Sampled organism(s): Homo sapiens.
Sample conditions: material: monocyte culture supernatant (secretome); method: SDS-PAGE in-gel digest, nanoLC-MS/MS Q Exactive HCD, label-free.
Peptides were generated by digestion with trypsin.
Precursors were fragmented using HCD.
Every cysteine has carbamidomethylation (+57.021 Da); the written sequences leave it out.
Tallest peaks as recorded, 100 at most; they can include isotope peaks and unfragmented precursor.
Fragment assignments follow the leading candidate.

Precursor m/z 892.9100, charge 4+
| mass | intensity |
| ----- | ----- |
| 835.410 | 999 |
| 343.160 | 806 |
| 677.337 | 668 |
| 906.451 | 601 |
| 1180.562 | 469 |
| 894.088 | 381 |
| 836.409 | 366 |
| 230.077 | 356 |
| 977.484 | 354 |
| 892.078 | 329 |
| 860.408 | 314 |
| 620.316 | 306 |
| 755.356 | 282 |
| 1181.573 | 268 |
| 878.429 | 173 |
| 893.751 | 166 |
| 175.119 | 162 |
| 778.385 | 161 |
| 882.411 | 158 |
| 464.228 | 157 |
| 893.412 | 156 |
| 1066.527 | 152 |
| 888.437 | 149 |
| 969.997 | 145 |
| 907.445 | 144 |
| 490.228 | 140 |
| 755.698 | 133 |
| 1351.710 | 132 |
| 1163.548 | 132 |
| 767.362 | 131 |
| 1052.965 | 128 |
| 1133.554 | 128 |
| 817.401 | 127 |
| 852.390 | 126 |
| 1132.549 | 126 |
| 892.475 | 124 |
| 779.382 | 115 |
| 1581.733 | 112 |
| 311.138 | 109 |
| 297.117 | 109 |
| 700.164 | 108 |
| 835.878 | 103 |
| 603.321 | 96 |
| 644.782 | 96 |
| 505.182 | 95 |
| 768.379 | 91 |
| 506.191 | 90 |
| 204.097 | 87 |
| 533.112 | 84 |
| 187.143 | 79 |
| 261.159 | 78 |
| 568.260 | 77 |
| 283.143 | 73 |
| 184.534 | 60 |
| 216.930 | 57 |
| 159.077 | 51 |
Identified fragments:
175.119,y1
464.228,y4
620.316,y6
677.337,y7
778.385,y8
835.410,y9
906.451,y10
977.484,y11
230.077,b2
343.160,b3
490.228,b4
603.321,b5
817.401,y9-H2O
888.437,y10-H2O
159.077,internal GT
261.159,internal LF
779.382,y8 isotope
836.409,y9 isotope
Possible peptides:
#1 NDLFLSEVFHQAM[+15.9949]VDVNEEGTEAAAGTGGVMTGR: probable, 90%
Elemental formula: C150H234N42O55S2 | Share of listed intensity explained: 50% | Source protein: Plasminogen activator inhibitor 2 (SERPINB2, P05120) | Position in protein: 347-380 | Residues the ladder does not order: N1-D2, S6-A23, G29-V30, M31-G33